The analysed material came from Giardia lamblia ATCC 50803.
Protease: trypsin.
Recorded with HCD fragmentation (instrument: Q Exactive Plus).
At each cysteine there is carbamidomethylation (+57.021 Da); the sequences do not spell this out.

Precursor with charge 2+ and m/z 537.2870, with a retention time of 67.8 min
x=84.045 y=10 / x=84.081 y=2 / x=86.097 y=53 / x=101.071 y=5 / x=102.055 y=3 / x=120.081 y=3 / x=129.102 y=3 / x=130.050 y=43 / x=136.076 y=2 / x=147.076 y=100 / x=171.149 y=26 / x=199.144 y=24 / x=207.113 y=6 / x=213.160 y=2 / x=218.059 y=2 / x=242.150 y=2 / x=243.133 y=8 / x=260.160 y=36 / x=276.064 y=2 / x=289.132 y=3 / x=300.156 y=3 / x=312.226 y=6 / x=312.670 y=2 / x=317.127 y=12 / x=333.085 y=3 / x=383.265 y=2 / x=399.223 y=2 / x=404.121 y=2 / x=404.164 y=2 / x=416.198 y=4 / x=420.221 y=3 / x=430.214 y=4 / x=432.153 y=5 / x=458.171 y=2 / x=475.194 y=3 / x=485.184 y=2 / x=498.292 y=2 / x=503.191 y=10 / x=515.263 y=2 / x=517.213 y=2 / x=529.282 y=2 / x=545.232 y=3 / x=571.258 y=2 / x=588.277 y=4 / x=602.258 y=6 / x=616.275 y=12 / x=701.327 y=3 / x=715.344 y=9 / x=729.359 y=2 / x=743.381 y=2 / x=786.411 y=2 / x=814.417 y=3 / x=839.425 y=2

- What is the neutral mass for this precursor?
  That works out to 1072.559 Da: (m/z − 1.00728) × 2.

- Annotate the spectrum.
  y1 147.076; y2 260.160; b2 199.144; b3 312.226; b4 383.265; b5 498.292; b7 715.344; b8 814.417; y1-NH3 130.050; y2-H2O 242.150; y2-NH3 243.133; y4-NH3 399.223; a2 171.149; int(VI) 213.160; int(CG) 218.059; int(DC) 276.064; int(IAD) 300.156; int(CGV) 317.127; int(DCG) 333.085; int(ADCG) 404.121; int(CGVL) 430.214; int(DCGV) 432.153; imm Q-NH3 84.045; imm L/I 86.097; imm Q 101.071

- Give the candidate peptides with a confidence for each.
  VVIADCGVLQ (0.99)

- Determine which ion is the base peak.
  m/z 147.076 is labelled y1, which refers to the last residue (Q), charge 1+.

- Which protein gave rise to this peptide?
  Peptidyl-prolyl cis-trans isomerase (GL50803_0017163, A8BC67, Giardia intestinalis), residues 159 to 168.

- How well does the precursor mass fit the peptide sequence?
  Error +0.7 ppm vs. calculated m/z 537.2866.